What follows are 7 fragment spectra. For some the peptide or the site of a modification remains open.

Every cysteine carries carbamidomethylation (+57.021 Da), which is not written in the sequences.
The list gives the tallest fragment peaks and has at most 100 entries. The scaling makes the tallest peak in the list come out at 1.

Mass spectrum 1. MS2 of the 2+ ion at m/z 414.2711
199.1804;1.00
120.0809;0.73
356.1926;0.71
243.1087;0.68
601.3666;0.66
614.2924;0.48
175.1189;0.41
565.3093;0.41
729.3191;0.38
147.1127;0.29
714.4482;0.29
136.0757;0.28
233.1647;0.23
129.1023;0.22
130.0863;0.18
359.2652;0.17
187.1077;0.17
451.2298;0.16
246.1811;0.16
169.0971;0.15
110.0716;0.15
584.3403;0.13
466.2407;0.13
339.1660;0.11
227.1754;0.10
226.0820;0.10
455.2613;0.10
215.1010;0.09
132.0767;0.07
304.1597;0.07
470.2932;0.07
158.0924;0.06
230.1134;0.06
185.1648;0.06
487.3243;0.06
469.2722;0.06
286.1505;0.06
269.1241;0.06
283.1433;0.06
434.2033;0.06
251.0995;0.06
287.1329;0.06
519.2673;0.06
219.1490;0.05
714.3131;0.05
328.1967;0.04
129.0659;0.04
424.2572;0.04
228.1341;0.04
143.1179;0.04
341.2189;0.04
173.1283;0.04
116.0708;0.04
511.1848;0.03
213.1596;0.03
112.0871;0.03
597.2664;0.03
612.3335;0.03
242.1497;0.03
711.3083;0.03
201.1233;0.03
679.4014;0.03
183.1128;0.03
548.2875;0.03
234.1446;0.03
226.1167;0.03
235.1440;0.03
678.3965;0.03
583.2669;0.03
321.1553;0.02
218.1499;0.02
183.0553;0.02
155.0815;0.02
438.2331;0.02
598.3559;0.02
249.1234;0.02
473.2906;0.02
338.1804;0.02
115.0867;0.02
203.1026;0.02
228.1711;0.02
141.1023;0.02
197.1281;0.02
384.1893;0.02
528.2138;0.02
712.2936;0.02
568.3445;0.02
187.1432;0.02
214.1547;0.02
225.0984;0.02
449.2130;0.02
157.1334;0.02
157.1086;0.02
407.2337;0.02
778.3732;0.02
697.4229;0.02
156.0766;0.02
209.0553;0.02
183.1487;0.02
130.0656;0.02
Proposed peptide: LINQLVK
Probability: 95%
Calculated mass: 826.5276 Da
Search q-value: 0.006
Neutral mass: 826.528 Da
Identified fragments:
y1-H2O: 129.1023
y1-NH3: 130.0863
y1: 147.1127
a2: 199.1804
b2: 227.1754
y2-H2O: 228.1711
y2: 246.1811
b3: 341.2189
internal INQ: 356.1926
y3: 359.2652
internal NQLV: 455.2613
b4: 469.2722
y4-NH3: 470.2932
y4: 487.3243
y5-NH3: 584.3403
y5: 601.3666
y6-NH3: 697.4229
y6: 714.4482

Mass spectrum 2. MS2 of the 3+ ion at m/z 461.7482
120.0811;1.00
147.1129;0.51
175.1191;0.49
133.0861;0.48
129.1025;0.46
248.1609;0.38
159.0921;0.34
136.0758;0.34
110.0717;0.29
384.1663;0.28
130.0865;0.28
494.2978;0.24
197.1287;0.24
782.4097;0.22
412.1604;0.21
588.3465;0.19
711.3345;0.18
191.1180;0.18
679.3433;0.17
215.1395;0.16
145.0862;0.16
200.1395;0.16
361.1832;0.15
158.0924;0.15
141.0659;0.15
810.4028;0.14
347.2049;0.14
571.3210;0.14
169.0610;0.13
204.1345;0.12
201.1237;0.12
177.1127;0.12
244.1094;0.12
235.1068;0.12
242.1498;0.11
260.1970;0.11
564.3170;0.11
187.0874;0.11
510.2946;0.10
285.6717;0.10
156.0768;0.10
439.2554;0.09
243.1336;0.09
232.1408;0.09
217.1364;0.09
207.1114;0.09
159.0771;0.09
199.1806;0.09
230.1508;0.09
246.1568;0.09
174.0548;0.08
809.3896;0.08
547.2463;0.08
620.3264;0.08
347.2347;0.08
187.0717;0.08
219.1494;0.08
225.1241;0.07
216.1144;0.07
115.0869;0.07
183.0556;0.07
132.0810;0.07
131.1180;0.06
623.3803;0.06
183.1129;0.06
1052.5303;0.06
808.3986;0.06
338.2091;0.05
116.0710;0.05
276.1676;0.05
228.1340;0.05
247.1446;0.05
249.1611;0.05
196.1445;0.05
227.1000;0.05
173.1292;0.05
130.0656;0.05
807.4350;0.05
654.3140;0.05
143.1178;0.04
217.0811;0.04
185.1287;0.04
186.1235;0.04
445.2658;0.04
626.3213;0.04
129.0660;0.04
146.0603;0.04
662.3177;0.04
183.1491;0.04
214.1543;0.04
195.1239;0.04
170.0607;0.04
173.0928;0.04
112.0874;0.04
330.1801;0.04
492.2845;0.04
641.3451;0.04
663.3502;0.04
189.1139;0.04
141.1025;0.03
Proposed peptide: unassigned
Neutral mass: 1382.223 Da

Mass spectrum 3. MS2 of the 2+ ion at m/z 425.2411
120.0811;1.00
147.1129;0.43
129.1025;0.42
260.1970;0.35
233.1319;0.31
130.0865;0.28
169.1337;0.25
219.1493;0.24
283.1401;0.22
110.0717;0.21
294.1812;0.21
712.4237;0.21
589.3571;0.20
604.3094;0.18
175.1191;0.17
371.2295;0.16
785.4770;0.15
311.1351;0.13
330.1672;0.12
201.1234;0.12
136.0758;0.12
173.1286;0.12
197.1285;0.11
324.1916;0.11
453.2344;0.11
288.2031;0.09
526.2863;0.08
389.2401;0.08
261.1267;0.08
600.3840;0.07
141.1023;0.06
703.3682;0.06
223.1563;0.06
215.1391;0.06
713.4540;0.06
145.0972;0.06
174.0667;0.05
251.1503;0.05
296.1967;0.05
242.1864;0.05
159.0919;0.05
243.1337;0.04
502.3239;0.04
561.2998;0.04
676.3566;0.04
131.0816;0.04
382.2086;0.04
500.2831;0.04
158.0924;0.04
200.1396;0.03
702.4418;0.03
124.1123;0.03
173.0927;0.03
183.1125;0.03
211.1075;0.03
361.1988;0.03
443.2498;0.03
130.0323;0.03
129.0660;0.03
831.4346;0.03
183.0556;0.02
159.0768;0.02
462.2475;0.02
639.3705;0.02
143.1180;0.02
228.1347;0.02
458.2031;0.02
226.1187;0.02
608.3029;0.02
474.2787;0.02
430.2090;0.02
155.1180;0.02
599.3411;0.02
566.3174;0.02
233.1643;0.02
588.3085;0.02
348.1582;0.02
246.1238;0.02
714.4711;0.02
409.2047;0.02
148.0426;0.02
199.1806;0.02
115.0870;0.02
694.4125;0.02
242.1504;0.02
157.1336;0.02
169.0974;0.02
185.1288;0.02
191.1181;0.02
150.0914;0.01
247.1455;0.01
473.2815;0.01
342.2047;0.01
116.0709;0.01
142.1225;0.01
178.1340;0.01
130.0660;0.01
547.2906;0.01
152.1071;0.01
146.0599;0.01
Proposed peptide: M[Oxidation]LSIELK
Probability: 95%
Calculated mass: 848.4677 Da
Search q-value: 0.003
Protein match: GTPase-GDP dissociation stimulator vimar (LOC118282475, A0A2H1VCX0)
Position in protein: 184-190
Taxon: Spodoptera frugiperda
Neutral mass: 848.468 Da
Identified fragments:
y1-H2O: 129.1025
y1-NH3: 130.0865
y1: 147.1129
b2-CH4SO: 197.1285
a2: 233.1319
y2-H2O: 242.1864
y2: 260.1970
b2: 261.1267
internal SIE: 330.1672
b3: 348.1582
y3-H2O: 371.2295
y3: 389.2401
internal LSIE: 443.2498
y4: 502.3239
b5-CH4SO: 526.2863
y5: 589.3571
b6-CH4SO: 639.3705
y6: 702.4418
b6: 703.3682

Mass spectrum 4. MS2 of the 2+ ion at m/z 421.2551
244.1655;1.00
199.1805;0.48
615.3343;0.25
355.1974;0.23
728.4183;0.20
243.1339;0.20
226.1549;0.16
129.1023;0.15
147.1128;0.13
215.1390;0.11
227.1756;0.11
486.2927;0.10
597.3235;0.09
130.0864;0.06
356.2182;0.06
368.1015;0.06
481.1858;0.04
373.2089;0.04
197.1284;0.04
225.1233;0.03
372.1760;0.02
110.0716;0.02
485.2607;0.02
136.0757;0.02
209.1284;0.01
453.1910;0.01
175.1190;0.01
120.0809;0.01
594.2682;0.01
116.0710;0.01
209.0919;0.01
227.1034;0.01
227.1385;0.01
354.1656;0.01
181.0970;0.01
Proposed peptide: ILEIEPK
Probability: 85%
Lower-ranked matches: LLELEPK (15%)
Mass alone cannot separate the I and L versions.
Calculated mass: 840.4957 Da
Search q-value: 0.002
Neutral mass: 840.496 Da
Identified fragments, taking the likeliest candidate:
y1-H2O: 129.1023
y1-NH3: 130.0864
y1: 147.1128
a2: 199.1805
internal EP-H2O: 209.0919
internal LE-CO: 215.1390
internal LE-H2O: 225.1233
y2-H2O: 226.1549
internal EP: 227.1034
y2-NH3: 227.1385
b2: 227.1756
internal LE: 243.1339
y2: 244.1655
internal EIE-H2O: 354.1656
y3-H2O: 355.1974
b3: 356.2182
internal EIE: 372.1760
y3: 373.2089
internal LEIE: 485.2607
y4: 486.2927
y5-H2O: 597.3235
y5: 615.3343
y6: 728.4183

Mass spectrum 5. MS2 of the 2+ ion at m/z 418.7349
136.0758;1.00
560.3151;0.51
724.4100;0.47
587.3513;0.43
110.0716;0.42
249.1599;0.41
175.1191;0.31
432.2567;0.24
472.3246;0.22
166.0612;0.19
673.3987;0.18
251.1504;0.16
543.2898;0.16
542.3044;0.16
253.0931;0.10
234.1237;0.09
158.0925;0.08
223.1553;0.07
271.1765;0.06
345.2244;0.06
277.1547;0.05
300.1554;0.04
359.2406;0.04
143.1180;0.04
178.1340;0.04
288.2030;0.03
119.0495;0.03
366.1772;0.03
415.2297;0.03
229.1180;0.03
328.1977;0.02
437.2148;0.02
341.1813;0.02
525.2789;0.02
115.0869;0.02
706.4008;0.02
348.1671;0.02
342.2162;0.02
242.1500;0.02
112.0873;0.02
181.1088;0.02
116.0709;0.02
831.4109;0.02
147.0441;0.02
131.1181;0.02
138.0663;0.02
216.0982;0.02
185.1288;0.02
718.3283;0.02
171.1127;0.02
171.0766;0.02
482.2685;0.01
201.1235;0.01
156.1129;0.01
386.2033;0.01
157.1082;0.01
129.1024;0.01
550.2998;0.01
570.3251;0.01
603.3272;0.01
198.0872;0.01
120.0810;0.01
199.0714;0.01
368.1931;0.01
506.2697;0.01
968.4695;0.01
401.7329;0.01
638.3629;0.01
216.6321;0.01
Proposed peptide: YLQSGLR
Probability: 95%
Calculated mass: 835.4552 Da
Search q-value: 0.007
Neutral mass: 835.455 Da
Identified fragments:
R-NH3 immonium: 112.0873
Y immonium: 136.0758
internal GL-CO: 143.1180
y1-H2O: 157.1082
y1-NH3: 158.0925
internal GL: 171.1127
y1: 175.1191
internal QS-H2O: 198.0872
internal QS: 216.0982
y4²⁺: 216.6321
internal LQ: 242.1500
a2: 249.1599
y2-NH3: 271.1765
b2: 277.1547
y2: 288.2030
y3-NH3: 328.1977
y3: 345.2244
internal LQSG: 386.2033
y4-NH3: 415.2297
y4: 432.2567
y5-H2O: 542.3044
y5-NH3: 543.2898
y5: 560.3151
y6: 673.3987

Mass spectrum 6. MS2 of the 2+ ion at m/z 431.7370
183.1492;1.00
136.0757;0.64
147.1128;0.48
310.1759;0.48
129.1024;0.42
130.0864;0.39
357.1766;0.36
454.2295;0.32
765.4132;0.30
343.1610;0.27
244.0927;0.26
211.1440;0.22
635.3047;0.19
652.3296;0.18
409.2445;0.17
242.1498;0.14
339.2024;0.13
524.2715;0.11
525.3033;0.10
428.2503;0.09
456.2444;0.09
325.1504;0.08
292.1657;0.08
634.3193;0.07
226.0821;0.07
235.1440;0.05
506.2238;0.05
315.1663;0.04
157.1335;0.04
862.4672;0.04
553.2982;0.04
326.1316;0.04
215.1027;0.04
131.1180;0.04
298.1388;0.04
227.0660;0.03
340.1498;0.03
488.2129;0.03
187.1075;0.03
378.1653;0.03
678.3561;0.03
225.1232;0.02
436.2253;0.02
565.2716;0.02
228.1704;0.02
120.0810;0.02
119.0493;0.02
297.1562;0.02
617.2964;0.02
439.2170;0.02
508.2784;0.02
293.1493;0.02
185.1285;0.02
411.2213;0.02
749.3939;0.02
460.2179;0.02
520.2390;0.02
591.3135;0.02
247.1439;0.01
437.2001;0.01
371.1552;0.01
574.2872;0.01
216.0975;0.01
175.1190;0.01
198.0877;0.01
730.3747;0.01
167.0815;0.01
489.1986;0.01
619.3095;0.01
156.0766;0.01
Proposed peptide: none found
Neutral mass: 861.459 Da

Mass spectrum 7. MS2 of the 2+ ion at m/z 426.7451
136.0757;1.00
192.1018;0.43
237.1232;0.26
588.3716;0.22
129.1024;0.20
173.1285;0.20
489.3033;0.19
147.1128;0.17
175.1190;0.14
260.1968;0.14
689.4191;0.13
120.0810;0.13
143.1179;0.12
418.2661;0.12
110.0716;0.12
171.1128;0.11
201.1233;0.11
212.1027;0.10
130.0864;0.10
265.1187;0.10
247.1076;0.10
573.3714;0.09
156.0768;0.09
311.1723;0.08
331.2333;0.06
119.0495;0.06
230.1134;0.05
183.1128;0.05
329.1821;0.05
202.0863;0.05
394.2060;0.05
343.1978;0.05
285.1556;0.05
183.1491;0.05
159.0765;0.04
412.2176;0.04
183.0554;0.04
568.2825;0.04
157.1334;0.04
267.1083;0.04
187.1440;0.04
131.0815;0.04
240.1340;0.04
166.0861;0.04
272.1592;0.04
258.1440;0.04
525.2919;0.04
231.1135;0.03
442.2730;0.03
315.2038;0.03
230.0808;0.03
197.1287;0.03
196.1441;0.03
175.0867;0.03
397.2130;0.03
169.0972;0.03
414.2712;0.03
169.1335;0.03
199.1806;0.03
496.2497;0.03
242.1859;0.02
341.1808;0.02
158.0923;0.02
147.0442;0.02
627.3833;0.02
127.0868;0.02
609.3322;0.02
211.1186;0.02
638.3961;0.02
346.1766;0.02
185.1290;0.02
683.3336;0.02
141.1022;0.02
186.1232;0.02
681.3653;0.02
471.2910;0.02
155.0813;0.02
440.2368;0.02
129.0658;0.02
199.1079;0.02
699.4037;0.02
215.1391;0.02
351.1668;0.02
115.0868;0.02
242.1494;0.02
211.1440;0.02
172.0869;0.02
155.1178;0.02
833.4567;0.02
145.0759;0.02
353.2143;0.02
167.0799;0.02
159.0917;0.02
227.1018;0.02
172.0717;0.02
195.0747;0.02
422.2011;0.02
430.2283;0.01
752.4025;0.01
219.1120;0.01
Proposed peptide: YTVASALK
Probability: 99%
Calculated mass: 851.4753 Da
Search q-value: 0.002
Neutral mass: 851.476 Da
Identified fragments:
y1-H2O: 129.1024
y1-NH3: 130.0864
internal AS-CO: 131.0815
Y immonium: 136.0757
internal VA-CO: 143.1179
y1: 147.1128
internal AL-CO: 157.1334
internal AS: 159.0765
internal VA: 171.1128
internal AL: 185.1290
y4-NH3²⁺: 201.1233
internal ASA-H2O: 212.1027
internal ASA: 230.1134
a2: 237.1232
internal VAS-H2O: 240.1340
y2-H2O: 242.1859
b2-H2O: 247.1076
internal VAS: 258.1440
y2: 260.1968
b2: 265.1187
internal TVA: 272.1592
internal VASA: 329.1821
y3: 331.2333
internal ASAL: 343.1978
b3-H2O: 346.1766
y4: 418.2661
y5-H2O: 471.2910
y5: 489.3033
y6: 588.3716
y7: 689.4191

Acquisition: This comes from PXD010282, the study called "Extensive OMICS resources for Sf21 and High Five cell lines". Species in the dataset: Spodoptera frugiperda and Trichoplusia ni. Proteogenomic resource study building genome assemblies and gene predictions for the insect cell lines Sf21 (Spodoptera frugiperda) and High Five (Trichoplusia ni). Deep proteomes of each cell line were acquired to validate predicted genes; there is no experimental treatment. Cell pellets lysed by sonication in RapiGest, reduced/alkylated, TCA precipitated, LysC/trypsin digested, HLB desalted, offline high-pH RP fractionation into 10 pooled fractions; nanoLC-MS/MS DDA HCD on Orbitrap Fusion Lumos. Peptides were produced with trypsin as the protease. Processing: isotope clusters collapsed and converted to charge 1; other peaks left as measured.